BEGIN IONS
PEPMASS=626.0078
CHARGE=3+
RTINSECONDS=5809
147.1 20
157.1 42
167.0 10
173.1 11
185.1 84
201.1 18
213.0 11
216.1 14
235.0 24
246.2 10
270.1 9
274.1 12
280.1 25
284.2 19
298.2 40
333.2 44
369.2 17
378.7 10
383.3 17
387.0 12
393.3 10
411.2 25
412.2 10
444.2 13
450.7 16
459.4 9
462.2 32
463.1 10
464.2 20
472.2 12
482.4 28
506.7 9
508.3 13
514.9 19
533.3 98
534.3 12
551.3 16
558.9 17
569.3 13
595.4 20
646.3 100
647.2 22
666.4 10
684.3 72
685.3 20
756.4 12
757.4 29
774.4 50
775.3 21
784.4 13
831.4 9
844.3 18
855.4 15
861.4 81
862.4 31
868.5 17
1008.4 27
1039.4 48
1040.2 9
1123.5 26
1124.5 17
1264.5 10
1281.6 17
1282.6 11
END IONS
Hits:
1) LAPSILSADFSQLAESVK - confident, 99%
Calculated mass: 1874.9989 Da; Intensity explained: 64%; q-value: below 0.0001; Organism: Filifactor alocis; Order taken from the database: L1-A2, P3-S4, S7-A8
Identified fragments: 147.1 = y1 | 157.1 = a2 | 167.0 = b2-H2O or y3^2+ | 185.1 = b2 | 246.2 = y2 | 298.2 = b6^2+ | 333.2 = y3 | 369.2 = b4 | 444.2 = y4-H2O | 462.2 = y4 | 463.1 = y4 isotope | 464.2 = b5-H2O | 482.4 = b5 | 508.3 = b10^2+ | 533.3 = y5 | 534.3 = y5 isotope | 595.4 = b6 | 646.3 = y6 | 647.2 = y6 isotope | 756.4 = y7-H2O | 757.4 = y7-NH3 | 774.4 = y7 | 775.3 = y7 isotope | 861.4 = y8 | 862.4 = y8 isotope | 868.5 = b9 | 1008.4 = y9 | 1123.5 = y10 | 1124.5 = y10 isotope | 1264.5 = y12-NH3 | 1281.6 = y12 | 1282.6 = y12 isotope

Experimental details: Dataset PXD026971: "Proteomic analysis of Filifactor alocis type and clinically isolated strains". Sample source (organism): Filifactor alocis. Experimental condition: material: cells; medium: fastidious anaerobe agar; time: 3 days; extract: tryptic digest (PreOmics iST). The proteins had been digested by trypsin. Measured on Orbitrap Fusion (HCD). Fragment masses are of low resolution, good to about 0.5 m/z.